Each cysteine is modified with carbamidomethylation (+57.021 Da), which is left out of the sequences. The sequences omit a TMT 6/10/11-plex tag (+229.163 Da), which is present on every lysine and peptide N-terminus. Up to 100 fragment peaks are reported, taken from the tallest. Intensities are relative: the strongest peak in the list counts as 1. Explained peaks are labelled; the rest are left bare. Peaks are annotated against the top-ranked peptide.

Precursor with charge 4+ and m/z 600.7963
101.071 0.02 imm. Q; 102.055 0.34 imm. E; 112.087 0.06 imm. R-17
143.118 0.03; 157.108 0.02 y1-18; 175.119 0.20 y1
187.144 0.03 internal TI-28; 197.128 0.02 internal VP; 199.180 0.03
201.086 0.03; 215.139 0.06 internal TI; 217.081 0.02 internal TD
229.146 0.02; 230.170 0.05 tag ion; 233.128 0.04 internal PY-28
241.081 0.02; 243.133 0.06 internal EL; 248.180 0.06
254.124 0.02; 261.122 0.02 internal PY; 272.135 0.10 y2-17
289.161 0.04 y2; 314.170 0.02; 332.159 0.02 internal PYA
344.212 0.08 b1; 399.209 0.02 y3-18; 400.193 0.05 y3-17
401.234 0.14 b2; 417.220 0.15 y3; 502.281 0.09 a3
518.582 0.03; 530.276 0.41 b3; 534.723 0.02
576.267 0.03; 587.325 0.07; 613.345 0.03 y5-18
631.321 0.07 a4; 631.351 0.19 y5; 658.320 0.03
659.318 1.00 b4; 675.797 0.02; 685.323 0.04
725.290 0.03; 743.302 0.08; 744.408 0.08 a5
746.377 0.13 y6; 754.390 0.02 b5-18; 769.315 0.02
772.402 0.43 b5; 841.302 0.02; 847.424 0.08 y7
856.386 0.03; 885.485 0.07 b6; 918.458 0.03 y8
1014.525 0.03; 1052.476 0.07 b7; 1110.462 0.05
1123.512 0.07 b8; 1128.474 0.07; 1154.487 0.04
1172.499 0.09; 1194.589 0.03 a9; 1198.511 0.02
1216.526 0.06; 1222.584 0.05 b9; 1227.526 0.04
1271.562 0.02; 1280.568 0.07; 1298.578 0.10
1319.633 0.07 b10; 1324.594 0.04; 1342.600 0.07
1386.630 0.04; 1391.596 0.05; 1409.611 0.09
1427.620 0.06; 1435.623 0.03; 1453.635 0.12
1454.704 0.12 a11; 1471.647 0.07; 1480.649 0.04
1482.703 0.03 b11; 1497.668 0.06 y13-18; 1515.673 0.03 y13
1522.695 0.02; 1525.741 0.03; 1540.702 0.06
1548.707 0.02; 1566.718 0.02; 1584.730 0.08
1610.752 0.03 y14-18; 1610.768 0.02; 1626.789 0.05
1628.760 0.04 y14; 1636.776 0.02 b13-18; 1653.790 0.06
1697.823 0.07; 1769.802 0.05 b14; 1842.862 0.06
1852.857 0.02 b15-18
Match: NGEELLEAVPYATDTIQNR, carrying a calcium ion in place of two protons (+37.947 Da) at an undetermined site
Est. probability: 0.90
From protein: Spectrin beta chain (NEMVEDRAFT_v1g165235, A7S1C0); Location: 673-691; Species: Nematostella vectensis

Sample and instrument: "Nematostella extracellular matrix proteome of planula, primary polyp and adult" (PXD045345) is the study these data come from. The origin of the sample is Nematostella vectensis. Sample conditions: material: decellularized mesoglea (extracellular matrix). Protease used: trypsin. The peptides were measured on Q Exactive.